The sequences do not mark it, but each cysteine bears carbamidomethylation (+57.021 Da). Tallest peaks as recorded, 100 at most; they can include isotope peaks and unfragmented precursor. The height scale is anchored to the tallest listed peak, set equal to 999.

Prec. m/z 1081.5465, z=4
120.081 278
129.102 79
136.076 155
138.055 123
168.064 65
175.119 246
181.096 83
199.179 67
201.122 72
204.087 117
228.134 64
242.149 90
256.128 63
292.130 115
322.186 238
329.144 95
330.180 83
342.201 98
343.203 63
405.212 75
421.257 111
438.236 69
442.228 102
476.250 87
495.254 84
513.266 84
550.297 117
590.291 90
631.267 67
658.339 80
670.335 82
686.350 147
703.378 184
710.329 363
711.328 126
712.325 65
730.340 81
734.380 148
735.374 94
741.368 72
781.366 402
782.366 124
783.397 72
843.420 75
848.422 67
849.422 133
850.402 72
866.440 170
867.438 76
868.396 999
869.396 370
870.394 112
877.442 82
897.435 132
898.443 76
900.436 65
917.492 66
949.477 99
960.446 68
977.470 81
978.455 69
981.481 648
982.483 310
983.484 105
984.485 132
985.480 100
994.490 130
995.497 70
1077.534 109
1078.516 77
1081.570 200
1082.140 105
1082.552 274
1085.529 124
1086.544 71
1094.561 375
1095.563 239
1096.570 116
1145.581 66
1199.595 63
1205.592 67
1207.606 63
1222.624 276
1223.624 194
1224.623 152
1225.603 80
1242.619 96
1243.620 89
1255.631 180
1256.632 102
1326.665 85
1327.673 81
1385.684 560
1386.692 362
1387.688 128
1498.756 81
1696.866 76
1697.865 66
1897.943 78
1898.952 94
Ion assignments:
- y1 +R, 175.119
- y2 +F, 322.186
- y3 +V, 421.257
- y4 +E, 550.297
- y5 +C, 710.329
- y6 +A, 781.366
- y7 +S, 868.396
- y8 +L, 981.481
- y9 +L, 1094.561
- y10 +Q, 1222.624
- y11 +Y, 1385.684
- y14 +PTI, 1696.866
- y15²⁺ +G, 877.442
- y17 +GS, 1897.943
- y17²⁺, 949.477
- b4, 476.250
- b5 +N, 590.291
- b6 +L, 703.378
- b7 +Y, 866.440
- b8 +Q, 994.490
- b10 +TF, 1242.619
- y10-NH3, 1205.592
- y12-NH3²⁺, 741.368
- b3-H2O, 330.180
- b6-NH3, 686.350
- b7-H2O, 848.422
- b8-NH3, 977.470
- b9-H2O, 1077.534
- b9-NH3, 1078.516
- int. SL, 201.122
- int. NL, 228.134
- int. LQ, 242.149
- int. GPT, 256.128
- int. YQ, 292.130
- int. VGGD, 329.144
- int. LID, 342.201
- int. LYQ, 405.212
- Imm-F, 120.081
- Imm-Y, 136.076
- y5 13C, 711.328
- y5 13C2, 712.325
- y6 13C, 782.366
- b7 13C, 867.438
- y7 13C, 869.396
- y7 13C2, 870.394
- y8 13C, 982.483
- y8 13C2, 983.484
- b8 13C, 995.497
- y9 13C, 1095.563
- y9 13C2, 1096.570
- y10 13C, 1223.624
- y10 13C2, 1224.623
- b10 13C, 1243.620
- y11 13C, 1386.692
- y11 13C2, 1387.688
- y14 13C, 1697.865
- y17 13C, 1898.952
Rank 1: FSLQNLYQTFSTGGVGGDVLIDIGSGPTIYQLLSACEVFR
Est. probability: 99%
Elemental formula: C195H300N48O61S
Mass error: -0.0 ppm
Explained intensity: 71%
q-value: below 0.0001
Taxon: Mus musculus

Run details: This one is from Mus musculus. The sample: genotype: wild type; material: lung; extract: integral membrane fraction (carbonate-extracted); time: adult. The proteins underwent trypsin digestion.